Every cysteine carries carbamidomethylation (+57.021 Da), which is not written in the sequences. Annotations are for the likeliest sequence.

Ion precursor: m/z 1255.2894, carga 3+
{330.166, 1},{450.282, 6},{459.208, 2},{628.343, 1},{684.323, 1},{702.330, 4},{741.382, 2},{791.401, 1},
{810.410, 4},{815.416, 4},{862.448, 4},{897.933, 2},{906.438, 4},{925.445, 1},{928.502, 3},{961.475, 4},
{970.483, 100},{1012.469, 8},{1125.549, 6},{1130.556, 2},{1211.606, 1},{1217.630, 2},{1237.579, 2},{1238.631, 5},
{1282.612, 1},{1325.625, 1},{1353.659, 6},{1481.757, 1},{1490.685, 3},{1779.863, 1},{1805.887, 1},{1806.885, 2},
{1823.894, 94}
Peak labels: 330.166 = int(TDL), 450.282 = y3, 459.208 = int(TDLE), 628.343 = b10-18(2+), 741.382 = y13(2+), 810.410 = y7, 862.448 = y15(2+), 925.445 = y8, 961.475 = y17-18(2+), 970.483 = y17(2+), 1012.469 = y9, 1125.549 = y10, 1237.579 = y21-17(2+), 1238.631 = y11, 1353.659 = y12, 1481.757 = y13
Candidates, best first:
1) ELQEINRVYKEMYKTDLEKDIISDTSGDFRK: 90%
PTMs: none
Explained intensity: 55%
Bonds covered: 10 of 30

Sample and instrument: Sample origin: Homo sapiens. Sample conditions: material: lung tissue; clinical group: lung adenocarcinoma tumor; method: nanoLC-MS/MS, Q Exactive Plus, data-dependent, label-free. Fragmentation by HCD.